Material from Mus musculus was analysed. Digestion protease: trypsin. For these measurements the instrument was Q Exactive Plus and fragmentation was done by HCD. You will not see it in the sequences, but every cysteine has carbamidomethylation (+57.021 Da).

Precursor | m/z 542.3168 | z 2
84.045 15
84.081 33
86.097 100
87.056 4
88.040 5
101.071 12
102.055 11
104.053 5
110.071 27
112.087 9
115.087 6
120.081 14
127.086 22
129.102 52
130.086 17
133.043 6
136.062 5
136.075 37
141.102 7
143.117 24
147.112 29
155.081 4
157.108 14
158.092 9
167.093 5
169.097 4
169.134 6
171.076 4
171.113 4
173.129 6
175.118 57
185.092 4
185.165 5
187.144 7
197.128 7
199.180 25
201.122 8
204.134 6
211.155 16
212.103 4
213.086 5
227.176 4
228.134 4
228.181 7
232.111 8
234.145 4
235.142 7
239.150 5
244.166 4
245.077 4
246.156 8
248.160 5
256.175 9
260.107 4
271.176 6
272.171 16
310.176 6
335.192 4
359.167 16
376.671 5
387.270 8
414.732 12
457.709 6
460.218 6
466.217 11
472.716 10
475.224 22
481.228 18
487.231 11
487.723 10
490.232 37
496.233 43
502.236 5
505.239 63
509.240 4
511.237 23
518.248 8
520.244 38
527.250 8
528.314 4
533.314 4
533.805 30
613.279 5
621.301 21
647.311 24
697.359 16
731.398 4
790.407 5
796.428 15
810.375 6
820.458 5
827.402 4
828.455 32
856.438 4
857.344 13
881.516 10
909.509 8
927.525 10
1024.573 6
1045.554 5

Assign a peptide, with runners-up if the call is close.
RVPGASEVIR (0.99)

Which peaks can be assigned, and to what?
immonium L/I (86.097), y1 (175.118), y8 (828.455), parent-NH3++ (533.805), b7 (697.359), immonium E-H2O (84.045), b8 (796.428), y1-H2O (157.108), y8++ (414.732), immonium E (102.055), y9 (927.525), a9 (881.516), immonium R-NH3 (112.087), y1-NH3 (158.092), b2 (256.175), b9 (909.509), y3 (387.270), a2 (228.181), y2-NH3 (271.176), b2-NH3 (239.150), y7 (731.398), parent-H2O++ (533.314)

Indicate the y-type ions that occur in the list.
y1, y3, y7, y8 and y9.

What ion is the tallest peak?
It is immonium L/I at m/z 86.097: the immonium ion of leucine or isoleucine.

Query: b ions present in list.
b2, b7, b8 and b9.

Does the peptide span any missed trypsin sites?
1 found, after R1.